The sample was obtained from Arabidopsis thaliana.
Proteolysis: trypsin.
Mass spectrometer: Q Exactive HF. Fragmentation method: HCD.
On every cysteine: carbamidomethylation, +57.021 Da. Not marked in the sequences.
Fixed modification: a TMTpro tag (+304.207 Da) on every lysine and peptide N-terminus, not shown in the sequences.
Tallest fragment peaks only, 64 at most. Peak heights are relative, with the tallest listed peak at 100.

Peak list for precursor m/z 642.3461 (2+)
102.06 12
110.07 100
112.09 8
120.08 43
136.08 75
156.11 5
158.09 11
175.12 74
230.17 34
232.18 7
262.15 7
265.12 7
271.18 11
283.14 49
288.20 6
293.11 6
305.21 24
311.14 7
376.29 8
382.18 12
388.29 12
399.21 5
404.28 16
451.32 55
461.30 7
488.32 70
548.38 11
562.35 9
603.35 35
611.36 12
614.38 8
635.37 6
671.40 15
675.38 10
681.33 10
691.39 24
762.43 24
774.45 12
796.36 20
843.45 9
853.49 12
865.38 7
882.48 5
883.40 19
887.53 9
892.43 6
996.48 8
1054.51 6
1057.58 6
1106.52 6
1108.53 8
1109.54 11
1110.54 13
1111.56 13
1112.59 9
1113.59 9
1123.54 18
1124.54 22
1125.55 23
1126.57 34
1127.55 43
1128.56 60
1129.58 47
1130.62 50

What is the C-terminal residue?
R, that is, arginine.

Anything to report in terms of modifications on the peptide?
None to report.

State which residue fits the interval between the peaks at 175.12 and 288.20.
Spacing 113.08 -> leucine or isoleucine (L/I), residue mass 113.08.

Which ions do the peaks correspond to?
R-NH3 immonium 112.09, y(1)-NH3 158.09, y(1) 175.12, y(2)-NH3 271.18, y(2) 288.20, whole tag 305.21, y(4) 488.32, y(5) 603.35, b(4) 681.33, b(5) 796.36, b(6)-H2O 865.38, b(6) 883.40, y(8) 892.43, b(7) 996.48

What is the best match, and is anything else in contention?
SSSDDSLLR
Reliability: 90%

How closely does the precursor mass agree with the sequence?
The theoretical value, m/z 642.3418, yields a relative error of +6.8 ppm.